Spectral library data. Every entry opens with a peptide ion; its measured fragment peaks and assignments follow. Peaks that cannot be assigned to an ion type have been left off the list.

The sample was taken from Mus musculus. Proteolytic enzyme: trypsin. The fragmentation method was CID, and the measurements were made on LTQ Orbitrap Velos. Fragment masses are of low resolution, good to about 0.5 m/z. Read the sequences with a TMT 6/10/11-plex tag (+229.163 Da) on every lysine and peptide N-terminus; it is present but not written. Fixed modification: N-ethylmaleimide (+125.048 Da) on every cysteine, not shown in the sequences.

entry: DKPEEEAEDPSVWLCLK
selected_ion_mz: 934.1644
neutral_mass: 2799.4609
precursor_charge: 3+
x: [376.28, 629.57, 717.44, 751.61, 830.46, 831.39, 834.88, 893.14, 976.87, 1016.47, 1017.57, 1042.62, 1229.00, 1299.69, 1300.61, 1501.72]
int: [8, 9, 11, 100, 9, 5, 11, 15, 9, 24, 12, 7, 11, 26, 27, 7]
assignment: ["y1", "b7++", "y3", "b9++", "y4", "y4 isotope", "b11-NH3++ or b11-H2O++", "b12++", "b13-H2O++", "y5", "y5 isotope", "b14++", "y16++", "y8", "y8 isotope", "b9"]
Estimated probability: 99%

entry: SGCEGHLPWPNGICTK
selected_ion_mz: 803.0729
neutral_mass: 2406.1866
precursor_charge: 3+
x: [463.28, 544.08, 661.38, 685.66, 705.45, 706.48, 742.09, 767.02, 786.49, 788.43, 789.46, 839.22, 852.40, 875.43, 925.41, 926.39, 1038.44, 1039.47, 1086.60, 1087.55, 1369.65]
int: [37, 62, 36, 100, 29, 14, 30, 16, 14, 76, 13, 11, 21, 13, 33, 21, 95, 63, 76, 56, 16]
assignment: ["b6++", "y7++", "b9++", "y9++", "y3", "y3 isotope", "y10++", "b11++", "b12-H2O++", "b5", "b5 isotope", "y12++", "b13++", "y5", "b6", "b6 isotope", "b7", "b7 isotope", "y7", "y7 isotope", "y9"]
Estimated probability: 99%

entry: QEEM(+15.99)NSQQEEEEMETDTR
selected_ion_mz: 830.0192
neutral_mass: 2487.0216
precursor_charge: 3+
x: [276.16, 391.28, 492.22, 621.28, 622.23, 675.49, 689.91, 739.98, 752.34, 763.29, 795.53, 804.22, 806.51, 869.07, 881.36, 882.40, 964.40, 999.11, 1010.40, 1049.64, 1092.42, 1093.32, 1139.40, 1140.43, 1220.48, 1221.43, 1349.51, 1350.53]
int: [15, 13, 28, 36, 14, 70, 18, 28, 28, 18, 34, 37, 14, 100, 27, 16, 21, 54, 19, 46, 29, 20, 23, 15, 18, 13, 13, 13]
assignment: ["y2", "y3", "y4", "y5", "y5 isotope", "b9++", "y11-H2O++", "b10++", "y6", "b4", "b11-H2O++", "b11++", "y13++", "b12++", "y7", "y7 isotope", "b6", "b14++", "y8", "b15++", "b7", "b7 isotope", "y9", "y9 isotope", "b8", "b8 isotope", "b9", "b9 isotope"]
Estimated probability: 99%

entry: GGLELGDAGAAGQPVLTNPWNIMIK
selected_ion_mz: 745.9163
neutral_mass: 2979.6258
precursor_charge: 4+
x: [376.32, 489.39, 490.35, 586.41, 600.02, 620.43, 621.41, 699.37, 761.81, 818.60, 827.95, 847.48, 869.21, 920.74, 942.42, 1070.50, 1326.55]
int: [60, 46, 15, 17, 40, 54, 15, 14, 16, 26, 73, 18, 100, 92, 18, 19, 16]
assignment: ["y1", "y2", "y2 isotope", "b4", "b12++", "y3", "y3 isotope", "b5", "b15++", "b16++", "y12++", "y5", "b17++", "y14++", "b8", "b10", "b13"]
Estimated probability: 99%